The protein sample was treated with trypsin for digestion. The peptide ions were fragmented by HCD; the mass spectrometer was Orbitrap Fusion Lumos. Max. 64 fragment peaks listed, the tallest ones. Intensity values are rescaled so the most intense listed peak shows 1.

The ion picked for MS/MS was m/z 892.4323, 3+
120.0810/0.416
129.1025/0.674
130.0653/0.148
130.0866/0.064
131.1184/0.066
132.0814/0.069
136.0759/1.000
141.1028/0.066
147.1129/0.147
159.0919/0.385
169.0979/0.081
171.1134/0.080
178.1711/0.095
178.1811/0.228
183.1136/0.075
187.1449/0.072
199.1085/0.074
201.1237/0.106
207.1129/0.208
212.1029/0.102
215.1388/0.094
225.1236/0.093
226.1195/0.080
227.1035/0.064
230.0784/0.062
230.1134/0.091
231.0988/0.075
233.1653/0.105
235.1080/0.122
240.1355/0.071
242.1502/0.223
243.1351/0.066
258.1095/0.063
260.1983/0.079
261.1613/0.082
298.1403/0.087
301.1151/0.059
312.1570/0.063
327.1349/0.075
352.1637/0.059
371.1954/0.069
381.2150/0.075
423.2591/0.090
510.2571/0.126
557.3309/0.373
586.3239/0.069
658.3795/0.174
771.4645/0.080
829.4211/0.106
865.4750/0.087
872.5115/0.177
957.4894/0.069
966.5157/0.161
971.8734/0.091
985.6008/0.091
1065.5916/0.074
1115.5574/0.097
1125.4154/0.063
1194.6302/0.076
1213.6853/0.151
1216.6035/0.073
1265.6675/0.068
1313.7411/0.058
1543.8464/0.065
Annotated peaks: 129.1025 = y1-H2O, 130.0866 = y1-NH3, 136.0759 = Imm-Y, 147.1129 = y1, 201.1237 = y2-NH3, 207.1129 = a2, 212.1029 = int GTA-H2O, 230.1134 = int GTA, 235.1080 = b2, 381.2150 = y3, 510.2571 = y4, 865.4750 = y7, 966.5157 = y8, 1065.5916 = y9, 1194.6302 = y10, 1265.6675 = y11
Peptide call: AYYDDPNGTALTQAEVTELIEYAK
Posterior probability: 90%
Molecular formula: C119H179N27O43; Theoretical neutral mass: 2674.2650 Da; Cleavages seen: 9 of 23; Residues the ladder does not order: A1-Y2, Y3-Q13, E18-I20, Y22-A23
Probably co-isolated: IFNFGTDEYANDATSAQGWYYLK, 3+, precursor 892.08. Ions: 260.1983 = y2, 261.1613 = b2, 423.2591 = y3, 586.3239 = y4, 957.4894 = y7, 1115.5574 = y9, 1216.6035 = y10